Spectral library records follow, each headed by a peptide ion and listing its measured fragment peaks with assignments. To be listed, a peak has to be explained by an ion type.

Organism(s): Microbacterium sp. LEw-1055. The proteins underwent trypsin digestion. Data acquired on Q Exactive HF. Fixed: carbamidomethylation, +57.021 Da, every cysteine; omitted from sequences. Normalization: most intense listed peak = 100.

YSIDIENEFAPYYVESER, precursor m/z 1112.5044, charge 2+
173.129 17 internal SI-CO
175.119 20 y1
201.123 24 internal SI
251.103 29 b2
479.216 19 b4
782.369 17 y6
1042.480 100 y8
1260.600 31 y10
1389.612 18 y11
1503.704 19 y12
1632.700 25 y13
ID confidence: confident

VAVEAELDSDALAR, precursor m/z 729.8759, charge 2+
143.118 62 a2
171.113 100 b2
175.119 44 y1
201.088 15 internal EA
201.123 14 internal VE-CO
229.118 43 internal VE
300.153 35 internal AVE
430.276 36 y4
632.334 36 y6
747.364 40 y7
860.443 44 y8
1060.521 34 y10
1189.557 13 y11
ID confidence: confident

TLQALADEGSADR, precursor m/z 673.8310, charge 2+
101.071 63 imm(Q)
158.091 3 y1-NH3
172.108 13 internal QA-CO
175.119 33 y1
187.144 100 a2
200.102 15 internal QA
215.138 21 b2
242.149 10 internal LQ
313.188 11 internal LQA
325.185 3 b3-H2O
343.197 13 b3
396.220 3 b4-H2O
414.234 14 b4
505.235 21 y5
634.279 34 y6
749.302 24 y7
820.343 40 y8
933.425 28 y9
1004.464 25 y10
1115.494 9 y11-NH3
1132.511 11 y11
ID confidence: confident

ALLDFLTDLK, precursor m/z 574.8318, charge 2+
84.081 4 imm(K-NH3)
86.097 100 imm(L/I)
120.081 9 imm(F)
129.103 7 y1-H2O
147.113 6 y1
157.134 78 a2
185.128 36 b2
260.198 19 y2
263.103 5 internal DF
376.188 8 internal LDF
476.275 5 y4
736.427 19 y6
851.451 6 y7
ID confidence: confident

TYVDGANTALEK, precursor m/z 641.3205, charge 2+
129.103 1 y1-H2O
136.076 23 imm(Y)
147.113 1 y1
216.097 2 internal NT
237.123 100 a2
258.144 2 y2-H2O
265.119 21 b2
276.155 3 y2
389.240 4 y3
460.270 3 y4
561.329 2 y5
675.366 2 y6
803.431 7 y8
918.455 9 y9
1017.521 7 y10
ID confidence: confident

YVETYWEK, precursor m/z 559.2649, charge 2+
84.045 3 imm(E-H2O)
84.081 30 imm(K-NH3)
129.102 21 y1-H2O
130.087 15 y1-NH3
136.076 100 imm(Y)
147.113 22 y1
159.092 10 imm(W)
235.145 36 a2
258.145 3 y2-H2O
276.156 4 y2
462.241 5 y3
855.396 3 y6
ID confidence: confident